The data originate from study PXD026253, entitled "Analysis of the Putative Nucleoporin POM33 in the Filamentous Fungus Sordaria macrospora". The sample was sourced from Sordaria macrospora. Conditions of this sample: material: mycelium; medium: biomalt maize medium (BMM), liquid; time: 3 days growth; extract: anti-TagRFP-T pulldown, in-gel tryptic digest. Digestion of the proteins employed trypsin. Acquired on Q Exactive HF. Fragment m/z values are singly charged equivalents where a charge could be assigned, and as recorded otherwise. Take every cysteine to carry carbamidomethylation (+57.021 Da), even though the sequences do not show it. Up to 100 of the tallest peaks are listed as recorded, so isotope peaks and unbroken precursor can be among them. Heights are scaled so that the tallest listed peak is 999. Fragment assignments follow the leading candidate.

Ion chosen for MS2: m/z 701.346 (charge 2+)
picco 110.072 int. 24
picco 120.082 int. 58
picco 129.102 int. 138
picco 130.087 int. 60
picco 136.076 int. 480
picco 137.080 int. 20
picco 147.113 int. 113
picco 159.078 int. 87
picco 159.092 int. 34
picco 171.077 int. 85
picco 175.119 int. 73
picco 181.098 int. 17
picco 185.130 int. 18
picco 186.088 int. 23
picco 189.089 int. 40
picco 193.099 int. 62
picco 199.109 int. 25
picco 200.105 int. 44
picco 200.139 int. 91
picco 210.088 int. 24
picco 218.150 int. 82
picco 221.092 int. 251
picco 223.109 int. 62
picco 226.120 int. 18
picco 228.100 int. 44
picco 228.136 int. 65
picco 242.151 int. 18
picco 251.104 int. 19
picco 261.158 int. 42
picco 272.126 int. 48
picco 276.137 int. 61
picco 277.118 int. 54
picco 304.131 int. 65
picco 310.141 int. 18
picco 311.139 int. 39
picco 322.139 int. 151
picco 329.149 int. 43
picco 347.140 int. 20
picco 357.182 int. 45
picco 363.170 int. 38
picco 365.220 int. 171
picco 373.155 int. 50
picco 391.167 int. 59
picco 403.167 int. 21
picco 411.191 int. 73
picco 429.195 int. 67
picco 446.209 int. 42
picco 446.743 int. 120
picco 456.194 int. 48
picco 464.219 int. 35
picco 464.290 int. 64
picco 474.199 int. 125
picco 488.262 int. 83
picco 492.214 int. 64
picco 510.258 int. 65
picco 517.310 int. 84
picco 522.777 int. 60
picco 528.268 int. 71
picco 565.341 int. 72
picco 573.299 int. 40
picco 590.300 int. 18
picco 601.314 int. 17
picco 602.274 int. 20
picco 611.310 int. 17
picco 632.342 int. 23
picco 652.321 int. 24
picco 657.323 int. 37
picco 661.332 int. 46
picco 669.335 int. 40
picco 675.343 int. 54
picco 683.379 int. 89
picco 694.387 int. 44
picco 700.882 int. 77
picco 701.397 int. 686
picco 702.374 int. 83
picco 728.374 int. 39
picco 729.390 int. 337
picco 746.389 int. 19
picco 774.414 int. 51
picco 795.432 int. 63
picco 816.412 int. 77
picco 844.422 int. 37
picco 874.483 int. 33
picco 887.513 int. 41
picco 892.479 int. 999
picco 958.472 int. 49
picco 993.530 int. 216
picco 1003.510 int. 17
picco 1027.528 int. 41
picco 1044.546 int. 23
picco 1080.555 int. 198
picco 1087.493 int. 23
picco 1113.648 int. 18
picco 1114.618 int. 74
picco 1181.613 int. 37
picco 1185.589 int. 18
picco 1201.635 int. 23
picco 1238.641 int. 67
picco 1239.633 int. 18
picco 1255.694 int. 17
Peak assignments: 147.113 is y1 +K | 218.150 is y2 +A | 365.220 is y3 +F | 464.290 is y4 +V | 565.341 is y5 +T | 694.387 is y6 +E | 795.432 is y7 +T | 892.479 is y8 +P | 446.743 is y8++ | 993.530 is y9 +T | 1080.555 is y10 +S | 1181.613 is y11 +T | 1238.641 is y12 +G | 221.092 is b2 +YG | 322.139 is b3 +T | 129.102 is y1-H2O | 130.087 is y1-NH3 | 200.139 is y2-H2O | 874.483 is y8-H2O | 488.262 is y9-H2O++ | 611.310 is y12-NH3++ | 304.131 is b3-H2O | 391.167 is b4-H2O | 492.214 is b5-H2O | 193.099 is a2 | 159.078 is internal-GT | 171.077 is internal-TS-H2O | 181.098 is internal-TP-H2O | 189.089 is internal-TS | 199.109 is internal-TP | 528.268 is internal-PTETV | 120.082 is immonium F | 136.076 is immonium Y | 137.080 is immonium Y isotope
ID: YGTSTPTETVFAK 99%
Mods: none | Formula: C63H96N14O22 | Share of listed intensity explained: 53% | Backbone bonds with an ion: 12 of 12 | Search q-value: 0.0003 | Taxon: Sordaria macrospora | Order taken from the database: none